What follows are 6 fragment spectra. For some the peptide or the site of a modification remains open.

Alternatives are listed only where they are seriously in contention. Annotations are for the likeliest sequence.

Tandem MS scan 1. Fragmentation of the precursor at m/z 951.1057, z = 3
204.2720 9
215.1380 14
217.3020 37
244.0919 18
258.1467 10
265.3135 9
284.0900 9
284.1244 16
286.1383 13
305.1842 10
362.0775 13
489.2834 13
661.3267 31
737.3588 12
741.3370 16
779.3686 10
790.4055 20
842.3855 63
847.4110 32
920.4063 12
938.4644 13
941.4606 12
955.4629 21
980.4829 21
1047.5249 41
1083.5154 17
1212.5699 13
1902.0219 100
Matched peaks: 305.1842 is y3 +TGK | 741.3370 is y7 | 842.3855 is y8 +T | 955.4629 is y9 +L | 1083.5154 is y10 +Q | 1212.5699 is y11 +E | 286.1383 is int IDG
Likeliest peptide: YFDQNELEEAIDGIEQLTGDTYTGK selected as M+2
ID confidence: 85%
Close rivals: another sequence or form (confidence 15%)
Elemental formula: C124H185N29O48
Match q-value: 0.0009
Source protein: Collagen alpha-6(VI) chain (col6a4a, A0AB32TBZ3)
Protein positions: 864-888
Species: Danio rerio
Stretches of unproven order: Y1-I14, G19-Y22, T23-K25

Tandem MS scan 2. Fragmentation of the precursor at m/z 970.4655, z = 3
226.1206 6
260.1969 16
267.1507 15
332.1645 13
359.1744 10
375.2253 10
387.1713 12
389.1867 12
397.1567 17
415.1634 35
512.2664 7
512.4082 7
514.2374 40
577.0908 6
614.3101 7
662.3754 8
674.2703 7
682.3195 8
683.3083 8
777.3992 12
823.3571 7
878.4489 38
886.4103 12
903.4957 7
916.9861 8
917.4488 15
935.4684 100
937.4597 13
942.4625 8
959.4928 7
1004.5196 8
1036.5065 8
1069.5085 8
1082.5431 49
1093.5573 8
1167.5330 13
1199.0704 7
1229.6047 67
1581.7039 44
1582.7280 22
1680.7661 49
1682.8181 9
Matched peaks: 260.1969 is y2 +LK | 375.2253 is y3 +D | 662.3754 is y6 +TSV | 777.3992 is y7 +D | 878.4489 is y8 +T | 935.4684 is y9 +G | 1082.5431 is y10 +F | 1229.6047 is y11 +F | 415.1634 is b4 | 514.2374 is b5 +V | 674.2703 is b6 +C[Carbamidomethyl] | 886.4103 is b8 +VL | 1581.7039 is b15 | 1680.7661 is b16 +V | 917.4488 is y9-H2O | 397.1567 is b4-H2O | 387.1713 is a4 | 359.1744 is int VC[Carbamidomethyl]V
Likeliest peptide: C[Pyro-carbamidomethyl]ASLVC[Carbamidomethyl]VLLSHGDEGVFFGTDTSVDLK
ID confidence: 70%
Close rivals: another sequence or form (confidence 30%)

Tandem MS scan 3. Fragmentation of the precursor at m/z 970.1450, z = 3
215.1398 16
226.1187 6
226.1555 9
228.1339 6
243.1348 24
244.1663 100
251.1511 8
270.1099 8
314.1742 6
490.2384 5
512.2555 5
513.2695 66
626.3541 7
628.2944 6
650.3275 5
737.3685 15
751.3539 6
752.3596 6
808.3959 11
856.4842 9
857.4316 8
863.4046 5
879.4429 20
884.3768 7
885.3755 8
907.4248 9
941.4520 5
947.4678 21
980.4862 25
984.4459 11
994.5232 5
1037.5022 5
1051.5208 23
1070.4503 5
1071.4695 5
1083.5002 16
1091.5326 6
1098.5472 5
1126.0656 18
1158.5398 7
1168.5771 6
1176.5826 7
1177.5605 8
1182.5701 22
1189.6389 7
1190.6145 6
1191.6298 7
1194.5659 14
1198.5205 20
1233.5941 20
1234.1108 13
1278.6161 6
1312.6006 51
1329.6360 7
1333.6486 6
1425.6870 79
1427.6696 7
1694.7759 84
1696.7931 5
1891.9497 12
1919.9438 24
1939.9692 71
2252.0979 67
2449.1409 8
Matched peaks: none made
Likeliest peptide: unidentified

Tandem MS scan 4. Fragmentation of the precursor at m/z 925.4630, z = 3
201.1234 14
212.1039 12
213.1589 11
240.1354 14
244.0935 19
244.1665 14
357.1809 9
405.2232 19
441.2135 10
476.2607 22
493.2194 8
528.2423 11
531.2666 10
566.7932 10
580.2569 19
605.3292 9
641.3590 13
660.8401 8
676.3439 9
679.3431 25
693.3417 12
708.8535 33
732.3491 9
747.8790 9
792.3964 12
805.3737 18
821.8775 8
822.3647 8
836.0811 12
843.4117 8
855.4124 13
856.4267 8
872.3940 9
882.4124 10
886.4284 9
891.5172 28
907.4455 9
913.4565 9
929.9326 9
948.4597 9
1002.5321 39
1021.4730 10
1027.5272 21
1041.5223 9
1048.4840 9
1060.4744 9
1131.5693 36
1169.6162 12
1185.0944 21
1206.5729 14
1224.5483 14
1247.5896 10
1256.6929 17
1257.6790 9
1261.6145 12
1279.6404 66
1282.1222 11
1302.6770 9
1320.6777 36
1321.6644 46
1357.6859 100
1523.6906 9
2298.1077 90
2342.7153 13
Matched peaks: 493.2194 is y5 | 580.2569 is y6 +S | 693.3417 is y7 +L | 792.3964 is y8 +V | 1002.5321 is y10 +PI | 1131.5693 is y11 +E | 1357.6859 is y13 +PE | 679.3431 is y13 2+ | 747.8790 is y14 2+ +H | 2298.1077 is y22 | 1185.0944 is y23 2+ +A | 836.0811 is y24 3+ +H | 1282.1222 is y25 2+ +G | 405.2232 is b4 | 476.2607 is b5 +A | 531.2666 is b11 2+ | 566.7932 is b12 2+ +A | 1279.6404 is b13 +F | 708.8535 is b14 2+ +H | 886.4284 is b17 2+ +PEE | 1169.6162 is b23 2+ | 1321.6644 is y26-H2O 2+ | 1261.6145 is b13-H2O | 201.1234 is int LS | 213.1589 is int IV | 244.0935 is int NE
Likeliest peptide: LPGHAGSVNEVAFHPEEPIVLSGSSDK selected as M+1
ID confidence: 99%
Elemental formula: C122H189N33O41
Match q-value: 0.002
Source protein: U5 small nuclear ribonucleoprotein 40 kDa protein (snrnp40, Q7ZTY9)
Protein positions: 313-339
Species: Danio rerio
Stretches of unproven order: L1-P2, G6-V11, P15-E16, P18-I19, S24-K27

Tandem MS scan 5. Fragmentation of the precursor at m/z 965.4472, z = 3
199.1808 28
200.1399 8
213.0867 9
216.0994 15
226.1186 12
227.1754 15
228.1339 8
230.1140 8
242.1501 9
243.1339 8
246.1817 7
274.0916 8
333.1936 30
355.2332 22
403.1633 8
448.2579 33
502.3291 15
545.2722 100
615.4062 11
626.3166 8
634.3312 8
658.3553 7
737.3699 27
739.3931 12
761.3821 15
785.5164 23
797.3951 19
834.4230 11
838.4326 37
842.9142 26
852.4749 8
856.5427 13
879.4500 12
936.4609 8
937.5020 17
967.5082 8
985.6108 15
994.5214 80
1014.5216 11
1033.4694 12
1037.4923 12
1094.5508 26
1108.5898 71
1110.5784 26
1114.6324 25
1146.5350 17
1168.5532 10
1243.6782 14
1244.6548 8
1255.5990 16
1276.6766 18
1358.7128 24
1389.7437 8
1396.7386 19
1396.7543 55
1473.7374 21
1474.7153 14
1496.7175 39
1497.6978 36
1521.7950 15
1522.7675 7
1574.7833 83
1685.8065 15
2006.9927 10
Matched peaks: 246.1817 is y2 +VK | 838.4326 is y7 | 937.5020 is y8 +V | 994.5214 is y9 +G | 834.4230 is y16 2+ | 216.0994 is b2 +NT | 403.1633 is b4-NH3
Likeliest peptide: NTFGLDMTQGC[Carbamidomethyl]VGDMSALGVTESFQVK selected as M+2
ID confidence: 85%
Close rivals: another sequence or form (confidence 15%)
Elemental formula: C122H194N32O43S3
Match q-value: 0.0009
Source protein: T-complex protein 1 subunit beta (cct2, Q6PBW6)
Protein positions: 474-500
Species: Danio rerio
Stretches of unproven order: N1-T2, F3-C11, V12-L18, T21-Q25, V26-K27

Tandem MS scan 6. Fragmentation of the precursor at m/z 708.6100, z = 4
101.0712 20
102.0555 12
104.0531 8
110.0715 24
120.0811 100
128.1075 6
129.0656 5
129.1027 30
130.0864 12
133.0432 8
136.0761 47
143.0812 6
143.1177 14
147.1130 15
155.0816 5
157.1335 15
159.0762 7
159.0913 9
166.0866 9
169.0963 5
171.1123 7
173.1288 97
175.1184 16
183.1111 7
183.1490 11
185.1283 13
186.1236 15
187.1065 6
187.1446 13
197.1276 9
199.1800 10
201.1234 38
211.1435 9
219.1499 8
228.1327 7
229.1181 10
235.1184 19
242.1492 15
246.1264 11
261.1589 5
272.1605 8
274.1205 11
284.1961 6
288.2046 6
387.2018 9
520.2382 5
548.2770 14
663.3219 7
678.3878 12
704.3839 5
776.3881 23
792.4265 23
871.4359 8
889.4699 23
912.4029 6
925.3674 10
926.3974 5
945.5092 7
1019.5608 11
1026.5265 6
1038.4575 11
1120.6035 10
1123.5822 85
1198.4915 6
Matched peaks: 175.1184 is y1 +R | 548.2770 is y6 | 776.3881 is y8 +LD | 889.4699 is y9 +I | 1026.5265 is y10 +H | 1123.5822 is y11 +P | 925.3674 is b7 | 1038.4575 is b8 +L | 1198.4915 is b9 +C[Carbamidomethyl] | 284.1961 is int IAV | 387.2018 is int LC[Carbamidomethyl]I | 520.2382 is int DYQL | 101.0712 is immonium Q | 102.0555 is immonium E | 110.0715 is immonium H | 133.0432 is immonium C(cam) | 136.0761 is immonium Y
Likeliest peptide: KTC[Carbamidomethyl]EDYQLC[Carbamidomethyl]IIAVLPHILDTGASGR selected as M+1
ID confidence: 90%
Elemental formula: C122H200N34O39S2
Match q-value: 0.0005
Source protein: Protein disulfide-isomerase A6 (pdia6, Q803F3)
Protein positions: 289-313
Species: Danio rerio
Stretches of unproven order: K1-Q7, I10-L14, L18-D19, T20-G24

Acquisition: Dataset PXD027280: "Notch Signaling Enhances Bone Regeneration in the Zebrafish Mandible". The sample was taken from Danio rerio. Proteins were proteolysed with trypsin. The mass spectrometer was Q Exactive HF. The software merged each recognised isotope cluster into one peak at charge 1.